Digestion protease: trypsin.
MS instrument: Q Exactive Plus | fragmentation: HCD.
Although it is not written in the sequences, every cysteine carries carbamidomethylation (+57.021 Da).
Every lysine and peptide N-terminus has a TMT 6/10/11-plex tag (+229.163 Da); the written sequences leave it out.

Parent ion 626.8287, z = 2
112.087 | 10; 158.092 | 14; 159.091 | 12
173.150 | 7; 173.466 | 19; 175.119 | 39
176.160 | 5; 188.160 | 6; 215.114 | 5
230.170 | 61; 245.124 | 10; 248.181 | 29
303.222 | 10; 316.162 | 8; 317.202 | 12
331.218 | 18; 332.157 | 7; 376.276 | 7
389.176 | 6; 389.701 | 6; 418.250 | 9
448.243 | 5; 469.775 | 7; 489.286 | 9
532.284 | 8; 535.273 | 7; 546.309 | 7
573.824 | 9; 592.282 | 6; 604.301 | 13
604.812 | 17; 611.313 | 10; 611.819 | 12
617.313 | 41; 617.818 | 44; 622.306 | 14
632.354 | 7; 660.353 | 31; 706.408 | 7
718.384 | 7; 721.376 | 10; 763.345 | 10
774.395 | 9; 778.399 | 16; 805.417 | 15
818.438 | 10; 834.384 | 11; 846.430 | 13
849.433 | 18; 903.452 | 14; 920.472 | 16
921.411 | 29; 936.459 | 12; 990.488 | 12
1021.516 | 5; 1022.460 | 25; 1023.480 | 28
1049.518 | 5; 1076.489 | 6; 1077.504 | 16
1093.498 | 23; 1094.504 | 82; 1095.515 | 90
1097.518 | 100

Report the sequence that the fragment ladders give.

Given a precursor m/z of 626.8287 and a charge of 2+, the neutral mass equals 1251.643 Da.

y ions in order from the C-terminus, measured from water plus a proton (19.018):
y1 175.119: +156.101 = R
y? 532.284: +357.165 = a gap, left open
y? 718.384: +186.100 = a gap that fits S + V (order open)
y? 805.417: +87.033 = S
y? 936.459: +131.042 = M
MH+ - last y ion: 316.19 = S with the terminal +229.16

The b ions, taken from the N-terminus, build up from a proton (1.007):
b1 317.202: +316.195 = S with the terminal +229.16
b2 448.243: +131.041 = M
b3 535.273: +87.030 = S
b4 622.306: +87.033 = S
b5 721.376: +99.070 = V
b6 778.399: +57.023 = G
b7 849.433: +71.034 = A
b8 920.472: +71.039 = A
b9 1021.516: +101.044 = T
(MH+ - H2O) less the final b ion: 213.12 = a gap that fits G + R, or N + V (order open)

The complement of y 175.119 lies 57.02 from b 1021.516: G

Peptide matched to the spectrum: SMSSVGAATGR, computed mass 1251.644 Da.

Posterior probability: 0.99
Matched peaks:
230.170 cleaved tag
617.818 prec-18^2
175.119 y1
849.433 b7
920.472 b8
778.399 b6
805.417 y9
158.092 y1-17
622.306 b4
604.301 b4-18
936.459 y10
317.202 b1
112.087 R-17 immonium
721.376 b5
532.284 y6
316.162 y3-17
718.384 y8
535.273 b3
448.243 b2
215.114 y2-17
1021.516 b9